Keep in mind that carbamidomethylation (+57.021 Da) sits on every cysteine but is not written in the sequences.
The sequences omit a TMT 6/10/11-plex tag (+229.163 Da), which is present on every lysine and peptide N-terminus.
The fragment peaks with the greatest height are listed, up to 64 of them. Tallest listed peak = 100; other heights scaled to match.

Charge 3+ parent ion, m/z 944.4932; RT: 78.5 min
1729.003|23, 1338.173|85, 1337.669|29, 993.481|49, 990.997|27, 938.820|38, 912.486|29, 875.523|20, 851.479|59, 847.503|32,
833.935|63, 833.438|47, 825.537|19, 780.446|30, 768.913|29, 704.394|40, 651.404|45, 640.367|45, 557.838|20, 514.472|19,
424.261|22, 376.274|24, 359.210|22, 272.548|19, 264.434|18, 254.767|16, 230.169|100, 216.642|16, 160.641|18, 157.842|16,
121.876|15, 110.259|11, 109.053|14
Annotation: tag ion 230.169; b10^2 13C 833.935; y5 851.479; b10^2 833.438; b7^2 640.367; y3 651.404; b8^2 704.394; precursor-17^3 938.820; b3 847.503; y4 780.446; b9^2 768.913; b12^2 990.997; y1 376.274; b1 359.210; b3^2 424.261
Possible peptides:
* EMKPPTHQEEWEAEFQK - 99%
Molecular formula: C119[13C]12H198N27[15N]3O37S; Monoisotopic mass: 2830.4569 Da; Mass error: +0.3 ppm; Intensity explained: 59%; Bonds covered: 10 of 16; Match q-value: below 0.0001; Source protein: Cytochrome c oxidase assembly homolog COX15 (COX15, A0ABI7YH45); Location: 110-126; Species: Felis catus; Order not shown by the fragments: M2-K3, P4-H7, W11-E12, F15-Q16

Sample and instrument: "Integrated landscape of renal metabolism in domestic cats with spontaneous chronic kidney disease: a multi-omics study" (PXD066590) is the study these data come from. The sample is from Felis catus. Sample details: material: kidney cortex. The digesting enzyme was trypsin. MS used: Orbitrap Fusion Lumos.